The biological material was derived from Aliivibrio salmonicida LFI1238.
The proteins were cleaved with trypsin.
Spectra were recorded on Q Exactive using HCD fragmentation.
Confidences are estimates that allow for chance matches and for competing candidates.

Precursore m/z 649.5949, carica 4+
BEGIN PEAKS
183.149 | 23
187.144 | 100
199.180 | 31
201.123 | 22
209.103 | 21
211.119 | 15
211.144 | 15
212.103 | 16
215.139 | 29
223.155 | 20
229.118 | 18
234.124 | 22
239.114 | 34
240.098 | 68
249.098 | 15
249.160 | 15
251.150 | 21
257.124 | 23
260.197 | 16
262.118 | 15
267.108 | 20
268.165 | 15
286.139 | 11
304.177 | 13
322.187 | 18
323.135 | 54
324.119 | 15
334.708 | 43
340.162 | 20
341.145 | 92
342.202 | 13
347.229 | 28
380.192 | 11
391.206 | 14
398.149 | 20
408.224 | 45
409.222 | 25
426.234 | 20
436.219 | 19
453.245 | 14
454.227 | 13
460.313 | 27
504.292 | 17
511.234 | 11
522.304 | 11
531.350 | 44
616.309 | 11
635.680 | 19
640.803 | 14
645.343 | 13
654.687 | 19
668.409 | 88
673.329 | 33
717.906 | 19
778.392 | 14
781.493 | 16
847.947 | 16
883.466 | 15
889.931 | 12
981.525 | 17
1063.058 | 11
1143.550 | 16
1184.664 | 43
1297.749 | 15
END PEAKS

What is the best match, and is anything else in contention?
* QQTIYGPLMEHISTNTIHALSIK: confident, 99%

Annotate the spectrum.
y2+ (260.197), y3+ (347.229), y4+ (460.313), y5+ (531.350), y6+ (668.409), y6++ (334.708), y7+ (781.493), y11+ (1184.664), y12+ (1297.749), y13++ (717.906), y15++ (847.947), y17+++ (635.680), y18++ (981.525), y18+++ (654.687), y19++ (1063.058), b2+ (257.124), b2-H2O+ (239.114), b2-NH3+ (240.098), b3-H2O+ (340.162), b3-NH3+ (341.145), b4-H2O+ (453.245), b4-NH3+ (454.227), b5-H2O+ (616.309), b6-H2O+ (673.329), b8-H2O+ (883.466), b10-H2O+ (1143.550), b11-H2O++ (640.803), parent-NH3++++ (645.343), int(PL-CO) (183.149), int(TI-CO) (187.144), int(IS) (201.123), int(HA) (209.103), int(PL) (211.144), int(TI) (215.139), int(HI-CO) (223.155), int(EH-H2O) (249.098), int(HI) (251.150), int(EH) (267.108), int(GPL) (268.165), int(IHA) (322.187), int(EHI) (380.192), int(MEH) (398.149), int(HALS) (409.222), int(LMEH) (511.234)

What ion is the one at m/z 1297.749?
The peak at m/z 1297.749 is the ion y12+, which here means the last 12 residues (ISTNTIHALSIK), charge 1+.

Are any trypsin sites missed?
Zero missed sites.

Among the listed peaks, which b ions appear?
b2.

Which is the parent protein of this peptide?
BolA-like protein (VSAL_I0510, B6EMB4), residues 46 to 68.